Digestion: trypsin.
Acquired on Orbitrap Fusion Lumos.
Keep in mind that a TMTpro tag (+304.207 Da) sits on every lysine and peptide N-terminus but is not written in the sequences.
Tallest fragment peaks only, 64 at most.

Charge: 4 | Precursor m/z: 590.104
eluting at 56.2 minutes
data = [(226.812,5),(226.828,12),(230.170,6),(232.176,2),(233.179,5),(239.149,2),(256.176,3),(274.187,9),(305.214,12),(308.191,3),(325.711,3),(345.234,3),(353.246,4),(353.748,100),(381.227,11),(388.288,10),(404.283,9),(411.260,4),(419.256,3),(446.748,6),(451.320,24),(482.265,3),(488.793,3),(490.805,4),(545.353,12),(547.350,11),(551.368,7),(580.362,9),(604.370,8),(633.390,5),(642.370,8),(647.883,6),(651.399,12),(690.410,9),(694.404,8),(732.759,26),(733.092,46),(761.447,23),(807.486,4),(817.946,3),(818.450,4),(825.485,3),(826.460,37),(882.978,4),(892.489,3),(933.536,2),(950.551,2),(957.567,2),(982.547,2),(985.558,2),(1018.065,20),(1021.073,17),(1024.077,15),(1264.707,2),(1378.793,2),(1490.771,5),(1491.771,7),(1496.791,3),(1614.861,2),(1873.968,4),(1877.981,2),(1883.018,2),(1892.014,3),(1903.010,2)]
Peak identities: tag ion (305.214), y3-NH3 2+ (345.234), y3 2+ (353.748), y4 2+ (411.260), b1 (419.256), y1 (451.320), b3 2+ (490.805), b4 2+ (547.350), b5 2+ (604.370), b6 2+ (647.883), b9-NH3 2+ (817.946), b9-NH3 2+ 13C (818.450), b9 2+ (826.460), y5-NH3 (933.536), y5 (950.551), y8 (1264.707)
First choice: NEKLNSLEDVRK
Confidence: confident
Not ruled out: none in contention
PTMs: only the fixed ones
Elemental formula: C84[13C]21H180N22[15N]6O31
Calculated monoisotopic mass: 2356.3896 Da
Explained intensity: 38%
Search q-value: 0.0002
Measured neutral mass: 2356.387 Da
Residues whose order the peaks leave open: E2-K3, V10-R11